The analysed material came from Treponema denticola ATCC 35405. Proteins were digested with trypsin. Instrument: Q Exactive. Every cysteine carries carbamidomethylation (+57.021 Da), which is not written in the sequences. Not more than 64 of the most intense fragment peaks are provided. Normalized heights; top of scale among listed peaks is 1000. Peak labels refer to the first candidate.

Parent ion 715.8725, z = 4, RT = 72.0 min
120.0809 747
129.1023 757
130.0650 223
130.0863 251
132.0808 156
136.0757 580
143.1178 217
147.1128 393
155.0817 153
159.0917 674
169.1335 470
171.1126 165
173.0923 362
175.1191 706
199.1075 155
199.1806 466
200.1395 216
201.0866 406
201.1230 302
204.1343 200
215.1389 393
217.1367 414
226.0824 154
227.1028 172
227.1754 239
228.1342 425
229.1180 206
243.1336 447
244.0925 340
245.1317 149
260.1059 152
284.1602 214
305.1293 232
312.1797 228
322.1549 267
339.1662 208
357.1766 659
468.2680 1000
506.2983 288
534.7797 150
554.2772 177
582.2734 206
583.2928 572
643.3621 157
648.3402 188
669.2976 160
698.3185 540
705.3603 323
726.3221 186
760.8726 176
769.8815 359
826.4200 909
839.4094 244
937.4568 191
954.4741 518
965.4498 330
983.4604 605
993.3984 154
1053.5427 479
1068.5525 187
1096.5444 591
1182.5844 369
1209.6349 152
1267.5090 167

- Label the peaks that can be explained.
  468.2680 [y4], 826.4200 [y7], 175.1191 [y1], 357.1766 [int. IEN], 983.4604 [b10], 1096.5444 [b11], 583.2928 [y5], 698.3185 [y6], 954.4741 [y8], 1053.5427 [y9], 199.1806 [int. LI-CO], 243.1336 [int. IE], 228.1342 [int. NL], 217.1367 [a2], 201.0866 [int. EA], 215.1389 [int. IE-CO], 1182.5844 [y10], 173.0923 [int. EA-CO], 769.8815 [y13^2], 244.0925 [int. EN], 965.4498 [b10-H2O], 705.3603 [y12^2], 201.1230 [int. LS], 839.4094 [b8], 227.1754 [int. LI], 312.1797 [y2], 143.1178 [int. GL-CO], 200.1395 [int. NL-CO], 339.1662 [int. IEN-H2O], 229.1180 [int. EV], 582.2734 [b5], 937.4568 [y8-NH3], 648.3402 [y11^2], 1068.5525 [a11], 726.3221 [b7], 554.2772 [a5], 760.8726 [y13-H2O^2], 171.1126 [int. GL], 669.2976 [b6], 226.0824 [int. EN-H2O], 1209.6349 [b12], 245.1317 [b2]

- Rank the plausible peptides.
  IMEAHSGLSGLIIENLEVQKDDGVHR [very strong, 99%]

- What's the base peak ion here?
  The peak at m/z 468.2680 is assigned to y4, which represents the last 4 residues (GVHR), charge 1+.

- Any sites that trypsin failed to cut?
  Yes: after K20 (1 in all).

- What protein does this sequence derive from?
  phosphoenolpyruvate mutase (TDE_1413, Q73MU4), residues 161 to 186.